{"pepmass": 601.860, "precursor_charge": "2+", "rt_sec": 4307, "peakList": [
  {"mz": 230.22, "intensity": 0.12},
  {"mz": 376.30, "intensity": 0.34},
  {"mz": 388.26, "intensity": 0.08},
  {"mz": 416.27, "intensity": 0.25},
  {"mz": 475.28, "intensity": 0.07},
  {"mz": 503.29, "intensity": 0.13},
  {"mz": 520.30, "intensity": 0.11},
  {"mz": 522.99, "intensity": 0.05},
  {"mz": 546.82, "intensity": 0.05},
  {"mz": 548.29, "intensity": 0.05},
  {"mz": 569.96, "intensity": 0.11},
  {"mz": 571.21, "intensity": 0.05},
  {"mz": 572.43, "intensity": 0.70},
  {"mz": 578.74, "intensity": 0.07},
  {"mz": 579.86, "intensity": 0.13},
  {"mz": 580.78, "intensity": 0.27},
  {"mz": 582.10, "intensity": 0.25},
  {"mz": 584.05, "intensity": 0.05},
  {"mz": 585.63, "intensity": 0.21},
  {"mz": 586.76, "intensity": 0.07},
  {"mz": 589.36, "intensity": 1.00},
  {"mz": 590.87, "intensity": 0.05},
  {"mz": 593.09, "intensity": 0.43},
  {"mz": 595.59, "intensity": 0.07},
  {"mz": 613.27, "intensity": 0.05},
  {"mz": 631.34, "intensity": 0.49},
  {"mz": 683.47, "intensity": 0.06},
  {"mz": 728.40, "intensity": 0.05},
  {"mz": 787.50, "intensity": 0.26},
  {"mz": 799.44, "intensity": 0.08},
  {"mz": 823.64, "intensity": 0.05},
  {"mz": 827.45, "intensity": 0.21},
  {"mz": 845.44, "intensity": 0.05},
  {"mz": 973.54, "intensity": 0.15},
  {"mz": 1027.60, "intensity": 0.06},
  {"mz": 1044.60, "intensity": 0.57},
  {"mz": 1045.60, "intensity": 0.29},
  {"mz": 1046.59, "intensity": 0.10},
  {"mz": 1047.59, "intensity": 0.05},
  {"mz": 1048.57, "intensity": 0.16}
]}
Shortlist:
1. (tmt)-GESQPVK(tmt), high, 99%
Formula: C47[13C]8H93N11[15N]2O16 | Theoretical neutral mass: 1201.7072 Da | Explained intensity: 43% | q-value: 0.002 | Protein match: Clathrin heavy chain 1 (Cltc, P11442) | Location: 134-140 | Species: Rattus norvegicus | Peptide ends: one end was not made by the enzyme | Residues the ladder does not order: G1-E2
Fragment assignments: y1 at 376.30, a2 at 388.26, b2 at 416.27, b3 at 503.29, y3 at 572.43, p-H2O++ at 593.09, b4-H2O at 613.27, b4 at 631.34, y4-NH3 at 683.47, b5 at 728.40, y5 at 787.50, a6 at 799.44, b6 at 827.45

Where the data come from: Sample species: Rattus norvegicus. Recorded for this sample: strain: Han Wistar (RjHan:WI); time: 12 weeks on diet; diet: CDAA and CSAA animals mixed in one TMT plex. Proteins were proteolysed with trypsin. Setup: Orbitrap Fusion Lumos, CID. Fragment m/z values are accurate only to about 0.5.